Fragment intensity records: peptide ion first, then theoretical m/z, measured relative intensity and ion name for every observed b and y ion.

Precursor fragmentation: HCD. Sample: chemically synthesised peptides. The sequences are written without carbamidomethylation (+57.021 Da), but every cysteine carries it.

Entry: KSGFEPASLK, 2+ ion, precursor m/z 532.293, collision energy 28
[147.113, 604] (y1)
[216.134, 267] (b2)
[260.197, 208] (y2)
[273.156, 30] (b3)
[323.663, 15] (b6(2+))
[347.229, 145] (y3)
[359.182, 11] (b7(2+))
[396.219, 5] (y7(2+))
[402.698, 21] (b8(2+))
[418.266, 16] (y4)
[420.224, 40] (b4)
[424.729, 6] (y8(2+))
[459.240, 10] (b9(2+))
[468.245, 20] (y9(2+))
[515.319, 489] (y5)
[549.267, 174] (b5)
[644.361, 85] (y6)
[646.320, 7] (b6)
[717.357, 50] (b7)
[791.430, 51] (y7)
[804.389, 125] (b8)
[848.451, 363] (y8)
[917.473, 267] (b9)
[935.483, 999] (y9)

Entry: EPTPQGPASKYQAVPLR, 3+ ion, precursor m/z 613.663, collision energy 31
[175.119, 276] (y1)
[227.103, 117] (b2)
[288.203, 54] (y2)
[385.256, 470] (y3)
[484.324, 161] (y4)
[487.793, 83] (y8(2+))
[531.309, 43] (y9(2+))
[553.262, 53] (b5)
[555.361, 414] (y5)
[615.354, 370] (y11(2+))
[643.864, 999] (y12(2+))
[683.420, 238] (y6)
[707.894, 155] (y13(2+))
[756.420, 636] (y14(2+))
[778.373, 110] (b8)
[806.944, 150] (y15(2+))
[846.483, 211] (y7)
[974.578, 71] (y8)

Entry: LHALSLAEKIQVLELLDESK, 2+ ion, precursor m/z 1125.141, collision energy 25
[234.145, 149] (y2)
[251.150, 240] (b2)
[322.187, 482] (b3)
[363.187, 295] (y3)
[435.271, 350] (b4)
[478.214, 377] (y4)
[522.303, 269] (b5)
[591.298, 331] (y5)
[635.388, 364] (b6)
[704.383, 359] (y6)
[706.425, 335] (b7)
[833.425, 192] (y7)
[835.467, 310] (b8)
[886.538, 155] (b16(2+))
[944.051, 280] (b17(2+))
[946.509, 209] (y8)
[963.562, 308] (b9)
[964.551, 175] (y17(2+))
[1000.070, 999] (y18(2+))
[1008.572, 464] (b18(2+))
[1045.578, 311] (y9)
[1052.088, 314] (b19(2+))
[1076.646, 549] (b10)
[1173.636, 471] (y10)
[1204.705, 245] (b11)
[1286.720, 374] (y11)
[1303.773, 345] (b12)
[1414.815, 352] (y12)
[1416.857, 217] (b13)
[1543.858, 293] (y13)
[1545.900, 170] (b14)
[1614.895, 388] (y14)
[1815.011, 291] (y16)
[1887.095, 235] (b17)